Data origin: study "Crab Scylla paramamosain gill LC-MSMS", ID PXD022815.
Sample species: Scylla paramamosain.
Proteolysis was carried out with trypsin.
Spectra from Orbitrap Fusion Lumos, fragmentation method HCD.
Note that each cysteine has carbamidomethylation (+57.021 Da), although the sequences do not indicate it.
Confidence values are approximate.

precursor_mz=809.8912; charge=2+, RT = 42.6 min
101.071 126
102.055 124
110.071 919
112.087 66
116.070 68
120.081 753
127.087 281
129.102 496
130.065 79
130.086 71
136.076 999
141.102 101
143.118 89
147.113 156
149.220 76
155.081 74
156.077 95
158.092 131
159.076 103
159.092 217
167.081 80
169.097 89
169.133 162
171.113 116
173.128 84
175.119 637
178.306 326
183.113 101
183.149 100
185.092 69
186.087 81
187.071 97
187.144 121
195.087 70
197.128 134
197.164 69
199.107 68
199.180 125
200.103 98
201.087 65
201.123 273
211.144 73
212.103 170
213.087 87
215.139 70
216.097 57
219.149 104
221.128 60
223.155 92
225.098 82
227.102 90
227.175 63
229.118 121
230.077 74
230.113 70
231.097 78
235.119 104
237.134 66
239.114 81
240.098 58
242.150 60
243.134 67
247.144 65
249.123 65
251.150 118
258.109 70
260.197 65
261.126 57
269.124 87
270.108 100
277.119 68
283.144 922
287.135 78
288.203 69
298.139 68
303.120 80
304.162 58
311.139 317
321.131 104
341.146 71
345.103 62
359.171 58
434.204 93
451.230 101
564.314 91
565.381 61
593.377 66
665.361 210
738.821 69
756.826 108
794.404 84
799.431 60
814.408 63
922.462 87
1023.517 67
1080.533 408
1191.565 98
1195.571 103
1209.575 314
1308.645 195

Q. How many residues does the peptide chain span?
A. Residue count: 13.

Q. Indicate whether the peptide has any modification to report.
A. Nope.

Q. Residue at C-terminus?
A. Arginine, R.

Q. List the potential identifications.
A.
1) YFVEGTQETLFER - 99%

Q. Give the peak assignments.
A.
m/z 175.119: y1 +R
m/z 304.162: y2 +E
m/z 451.230: y3 +F
m/z 564.314: y4 +L
m/z 665.361: y5 +T
m/z 794.404: y6 +E
m/z 922.462: y7 +Q
m/z 1023.517: y8 +T
m/z 1080.533: y9 +G
m/z 1209.575: y10 +E
m/z 1308.645: y11 +V
m/z 311.139: b2 +YF
m/z 158.092: y1-NH3
m/z 287.135: y2-NH3
m/z 434.204: y3-NH3
m/z 1191.565: y10-H2O
m/z 283.144: a2
m/z 101.071: immonium Q
m/z 102.055: immonium E
m/z 112.087: immonium R-NH3
m/z 120.081: immonium F
m/z 136.076: immonium Y